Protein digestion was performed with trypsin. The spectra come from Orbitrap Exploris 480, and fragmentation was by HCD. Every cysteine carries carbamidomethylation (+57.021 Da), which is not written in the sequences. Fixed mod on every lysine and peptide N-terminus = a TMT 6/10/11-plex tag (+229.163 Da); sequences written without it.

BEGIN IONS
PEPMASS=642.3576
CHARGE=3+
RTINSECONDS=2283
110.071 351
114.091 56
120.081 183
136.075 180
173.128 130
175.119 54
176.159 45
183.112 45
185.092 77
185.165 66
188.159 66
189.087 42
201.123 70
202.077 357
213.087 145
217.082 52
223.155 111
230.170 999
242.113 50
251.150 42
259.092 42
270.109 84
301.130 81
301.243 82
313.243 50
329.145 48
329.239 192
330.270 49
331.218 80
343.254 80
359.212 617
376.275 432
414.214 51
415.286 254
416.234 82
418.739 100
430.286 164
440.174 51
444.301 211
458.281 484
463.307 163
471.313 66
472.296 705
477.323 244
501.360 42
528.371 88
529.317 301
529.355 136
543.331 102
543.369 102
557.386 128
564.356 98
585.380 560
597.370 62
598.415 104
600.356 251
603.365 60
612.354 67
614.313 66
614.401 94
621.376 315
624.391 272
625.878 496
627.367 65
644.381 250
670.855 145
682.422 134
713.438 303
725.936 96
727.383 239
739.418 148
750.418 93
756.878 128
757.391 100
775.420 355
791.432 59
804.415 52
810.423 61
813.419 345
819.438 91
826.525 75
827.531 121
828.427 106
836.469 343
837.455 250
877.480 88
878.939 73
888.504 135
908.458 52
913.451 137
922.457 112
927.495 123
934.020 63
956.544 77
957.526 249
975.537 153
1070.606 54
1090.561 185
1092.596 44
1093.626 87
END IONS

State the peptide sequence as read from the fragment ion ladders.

The neutral mass of the precursor (m/z 642.3576, 3+) is 1924.051 Da.

y-ion series, C-terminus onward, starting at 19.018 (water plus a proton):
y1 376.275: +357.257 = K(+229.16)
y2 463.307: +87.032 = S
y3 564.356: +101.049 = T
y4 621.376: +57.020 = G
y5 750.418: +129.042 = E
y6 837.455: +87.037 = S
Going from the last y ion to the whole peptide (MH+): 1087.60 = a gap, left open

b ladder, read from the N-terminal end, beginning with a proton (1.007):
b1 359.212: +358.205 = E with the terminal +229.16
b2 472.296: +113.084 = L/I
b3 543.331: +71.035 = A
b4 644.381: +101.050 = T
b5 775.420: +131.039 = M
b6 888.504: +113.084 = L/I
b7 975.537: +87.033 = S

Joining the ladders at b 975.537 and y 837.455: 113.07 = L/I

Result: EIATMLSISEGTSK, 1924.059 Da (calculated). These steps cannot tell L from I.

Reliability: almost certain, 99%
Annotation:
- y2-H2O++, 223.155
- tag ion, 230.170
- a1+, 331.218
- b1+, 359.212
- y1+, 376.275
- a2+, 444.301
- y2+, 463.307
- b2+, 472.296
- b3+, 543.331
- y3+, 564.356
- y4-H2O+, 603.365
- y4+, 621.376
- b4+, 644.381
- y5+, 750.418
- b5+, 775.420
- y6-H2O+, 819.438
- y6+, 837.455
- b6+, 888.504
- b7-H2O+, 957.526
- b7+, 975.537
- b8-H2O+, 1070.606